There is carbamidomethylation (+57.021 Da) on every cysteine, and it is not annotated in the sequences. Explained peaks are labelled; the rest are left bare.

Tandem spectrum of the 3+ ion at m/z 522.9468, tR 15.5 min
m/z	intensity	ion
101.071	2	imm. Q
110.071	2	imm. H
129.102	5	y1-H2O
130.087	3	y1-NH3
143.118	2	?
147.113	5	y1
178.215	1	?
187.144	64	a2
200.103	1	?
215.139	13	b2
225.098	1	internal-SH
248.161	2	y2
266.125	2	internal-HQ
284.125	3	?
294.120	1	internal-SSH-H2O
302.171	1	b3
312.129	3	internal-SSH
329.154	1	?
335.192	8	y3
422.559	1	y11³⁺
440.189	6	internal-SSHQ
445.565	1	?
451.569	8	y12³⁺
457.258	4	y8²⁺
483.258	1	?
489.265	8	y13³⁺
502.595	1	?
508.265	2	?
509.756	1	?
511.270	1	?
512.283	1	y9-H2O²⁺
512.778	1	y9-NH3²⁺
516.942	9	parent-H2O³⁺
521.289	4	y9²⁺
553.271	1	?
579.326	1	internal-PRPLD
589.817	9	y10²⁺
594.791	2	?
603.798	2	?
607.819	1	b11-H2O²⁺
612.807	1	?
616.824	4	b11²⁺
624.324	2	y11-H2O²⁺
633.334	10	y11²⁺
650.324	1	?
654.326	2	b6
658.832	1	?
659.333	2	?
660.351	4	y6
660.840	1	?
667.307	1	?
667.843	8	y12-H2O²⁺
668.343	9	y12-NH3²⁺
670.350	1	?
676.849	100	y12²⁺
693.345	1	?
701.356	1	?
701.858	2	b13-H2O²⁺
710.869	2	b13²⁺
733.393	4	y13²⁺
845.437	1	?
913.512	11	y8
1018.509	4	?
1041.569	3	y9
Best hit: TLSSHQPRPLDSTK [99%]
Formula: C66H111N21O23; Monoisotopic mass: 1565.8162 Da; Share of listed intensity explained: 89%; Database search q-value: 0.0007

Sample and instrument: Recorded for this sample: run type: standard; material: synthetic tryptic peptide pool. Acquisition: HCD on Orbitrap Fusion ETD. These are synthetic peptides, not a digest.